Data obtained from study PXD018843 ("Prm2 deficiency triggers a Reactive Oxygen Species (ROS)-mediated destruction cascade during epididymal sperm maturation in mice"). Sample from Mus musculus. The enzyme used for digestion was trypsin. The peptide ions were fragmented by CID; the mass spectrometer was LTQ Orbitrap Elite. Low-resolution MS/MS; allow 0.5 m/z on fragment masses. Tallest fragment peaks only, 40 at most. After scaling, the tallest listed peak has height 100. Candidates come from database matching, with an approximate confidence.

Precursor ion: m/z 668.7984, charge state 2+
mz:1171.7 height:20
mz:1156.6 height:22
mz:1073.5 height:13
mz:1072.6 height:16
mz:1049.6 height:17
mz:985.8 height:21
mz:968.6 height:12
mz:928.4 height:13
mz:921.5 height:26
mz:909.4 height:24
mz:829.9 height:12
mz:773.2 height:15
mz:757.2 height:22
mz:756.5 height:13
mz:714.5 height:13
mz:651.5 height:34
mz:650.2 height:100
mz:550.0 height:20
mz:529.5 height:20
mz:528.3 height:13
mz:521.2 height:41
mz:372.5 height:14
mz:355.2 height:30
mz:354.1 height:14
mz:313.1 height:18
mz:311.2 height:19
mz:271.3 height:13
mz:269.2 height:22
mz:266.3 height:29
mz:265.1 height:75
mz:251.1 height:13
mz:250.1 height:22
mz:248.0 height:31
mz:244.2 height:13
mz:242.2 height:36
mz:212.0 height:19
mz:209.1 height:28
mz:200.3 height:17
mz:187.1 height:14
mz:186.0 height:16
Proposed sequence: GETM(ox)DLQHGSVF
P(correct): 0.98
Not ruled out: n/a
Mods: oxidation on M4 | Molecular formula: C56H85N15O21S | Calculated mass: 1335.5765 Da | Precursor mass error: +4.3 ppm | Intensity explained: 18% | Protein match: L-lactate dehydrogenase (Ldhal6b, Q8BVP2) | Position in protein: 110-121 | Observed mass: 1335.582 Da | Cleavage: one end was not made by the enzyme | Residues the ladder does not order: G1-T3, M4-H8, G9-S10
Marked peaks:
* 265.1 = y2
* 928.4 = b8
* 968.6 = b9-17
* 1049.6 = y9
* 1072.6 = b10
* 1073.5 = b10 isotope
* 1171.7 = b11